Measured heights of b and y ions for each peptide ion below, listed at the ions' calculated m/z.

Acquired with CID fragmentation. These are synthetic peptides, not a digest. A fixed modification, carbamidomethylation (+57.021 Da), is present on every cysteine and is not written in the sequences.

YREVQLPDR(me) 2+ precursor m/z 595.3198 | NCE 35
189.135, 0.28 [y1]
304.162, 0.03 [y2]
320.172, 0.08 [b2]
338.674, 0.01 [b5²⁺]
401.214, 0.16 [y3]
449.214, 0.06 [b3]
513.788, 0.04 [y8²⁺]
514.298, 0.13 [y4]
548.283, 0.06 [b4]
642.357, 0.11 [y5]
676.341, 0.10 [b5]
741.425, 0.15 [y6]
789.425, 0.30 [b6]
870.468, 0.28 [y7]
886.478, 0.03 [b7]
1001.505, 1.00 [b8]

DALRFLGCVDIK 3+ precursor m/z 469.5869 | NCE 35
147.113, 0.02 [y1]
187.071, 0.09 [b2]
228.632, 0.02 [b4²⁺]
260.197, 0.11 [y2]
300.155, 0.02 [b3]
302.166, 0.02 [b5²⁺]
317.665, 0.02 [y5²⁺]
346.176, 0.06 [y6²⁺]
358.708, 0.13 [b6²⁺]
375.224, 0.04 [y3]
387.219, 0.05 [b7²⁺]
402.718, 0.03 [y7²⁺]
456.257, 0.06 [b4]
474.292, 0.03 [y4]
476.252, 0.01 [y8²⁺]
516.768, 0.03 [b9²⁺]
554.303, 0.24 [y9²⁺]
574.282, 0.12 [b10²⁺]
603.325, 0.05 [b5]
610.845, 1.00 [y10²⁺]
630.824, 0.03 [b11²⁺]
634.323, 0.06 [y5]
646.363, 0.02 [y11²⁺]
691.344, 0.24 [y6]
716.409, 0.06 [b6]
773.430, 0.02 [b7]

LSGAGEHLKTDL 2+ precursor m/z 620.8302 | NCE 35
201.123, 0.03 [b2]
247.129, 0.03 [y2]
258.145, 0.02 [b3]
329.182, 0.03 [b4]
348.177, 0.06 [y3]
447.246, 0.05 [b9²⁺]
456.743, 0.03 [y8²⁺]
476.271, 0.20 [y4]
492.261, 0.05 [y9²⁺]
497.769, 0.17 [b10²⁺]
515.246, 0.02 [b6]
520.772, 0.46 [y10²⁺]
555.283, 1.00 [b11²⁺]
564.288, 0.47 [y11²⁺]
589.356, 0.14 [y5]
652.305, 0.12 [b7]
726.414, 0.16 [y6]
765.389, 0.24 [b8]
855.457, 0.03 [y7]
893.484, 0.29 [b9]
912.479, 0.16 [y8]
983.516, 0.02 [y9]
994.532, 0.04 [b10]
1040.537, 0.09 [y10]
1109.559, 0.02 [b11]
1127.569, 0.04 [y11]